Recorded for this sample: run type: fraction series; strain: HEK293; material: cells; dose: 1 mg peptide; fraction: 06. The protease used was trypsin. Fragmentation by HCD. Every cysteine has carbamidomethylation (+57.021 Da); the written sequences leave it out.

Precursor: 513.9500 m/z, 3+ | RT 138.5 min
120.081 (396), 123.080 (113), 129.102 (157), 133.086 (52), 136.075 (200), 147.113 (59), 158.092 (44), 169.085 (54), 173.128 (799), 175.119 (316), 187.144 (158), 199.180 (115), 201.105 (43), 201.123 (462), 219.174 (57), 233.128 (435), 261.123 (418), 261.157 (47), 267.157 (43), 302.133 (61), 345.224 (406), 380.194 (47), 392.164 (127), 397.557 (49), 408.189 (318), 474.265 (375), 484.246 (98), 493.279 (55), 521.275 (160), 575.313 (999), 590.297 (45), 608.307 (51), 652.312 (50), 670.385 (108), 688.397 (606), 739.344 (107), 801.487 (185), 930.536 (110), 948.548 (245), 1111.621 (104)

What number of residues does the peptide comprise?
Number of residues: 13.

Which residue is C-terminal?
The residue is arginine (R).

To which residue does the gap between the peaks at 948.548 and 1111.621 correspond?
They sit 163.073 apart, and that matches tyrosine (Y) (residue mass 163.063).

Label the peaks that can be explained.
y1 at 175.119, y3 at 345.224, y4 at 474.265, y5 at 575.313, y6 at 688.397, y7 at 801.487, y8 at 948.548, y9 at 1111.621, b2 at 201.123, b6 at 739.344, y1-NH3 at 158.092, y6-H2O at 670.385, y8-H2O at 930.536, a2 at 173.128, internal-PY-CO at 233.128, internal-PY at 261.123, internal-FL at 261.157, internal-TQ[Deamidated]A at 302.133, internal-MPY at 392.164, internal-PYF at 408.189, internal-PYFL at 521.275, F immonium at 120.081, Y immonium at 136.075

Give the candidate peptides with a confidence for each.
  SLMPYFLLTQ[Deamidated]AVR, probable, 90%

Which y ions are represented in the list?
y1, y3, y4, y5, y6, y7, y8 and y9.